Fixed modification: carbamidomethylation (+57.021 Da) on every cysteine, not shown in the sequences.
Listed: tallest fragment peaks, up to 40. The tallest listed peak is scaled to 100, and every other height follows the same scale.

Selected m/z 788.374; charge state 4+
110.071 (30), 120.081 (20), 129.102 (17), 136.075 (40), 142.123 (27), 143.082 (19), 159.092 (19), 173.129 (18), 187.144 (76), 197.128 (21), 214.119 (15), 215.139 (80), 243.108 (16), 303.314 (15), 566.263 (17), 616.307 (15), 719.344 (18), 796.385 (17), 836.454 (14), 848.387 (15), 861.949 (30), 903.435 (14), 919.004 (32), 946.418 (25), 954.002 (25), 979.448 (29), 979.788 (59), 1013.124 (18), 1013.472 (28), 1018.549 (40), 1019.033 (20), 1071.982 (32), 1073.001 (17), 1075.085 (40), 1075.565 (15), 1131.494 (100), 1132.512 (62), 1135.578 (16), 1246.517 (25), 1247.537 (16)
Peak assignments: y6 at 719.344 | y7 +E at 848.387 | y10 +PAD at 1131.494 | y10++ at 566.263 | y11 +D at 1246.517 | y18++ at 1071.982 | y24+++ at 946.418 | y25+++ +V at 979.448 | y26+++ +T at 1013.124 | b2 +IT at 215.139 | y1-H2O at 129.102 | b2-H2O at 197.128 | a2 at 187.144 | immonium H at 110.071 | immonium Y at 136.075 | immonium W at 159.092 | y25+++ isotope at 979.788
Hits: {"ITVDEALEHPYLSIWHDPADEPVCSEK": "90%"}
PTMs: only the fixed ones
Chemical formula: C140H208N34O47S
Explained intensity: 54%
Bonds covered: 8 of 26
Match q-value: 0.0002
Precursor neutral mass: 3149.467 Da
Order not shown by the fragments: D4-H9, P10-H16, P18-D20, P22-K27

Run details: Proteolysis was carried out with trypsin. Note that fragmentation was by HCD.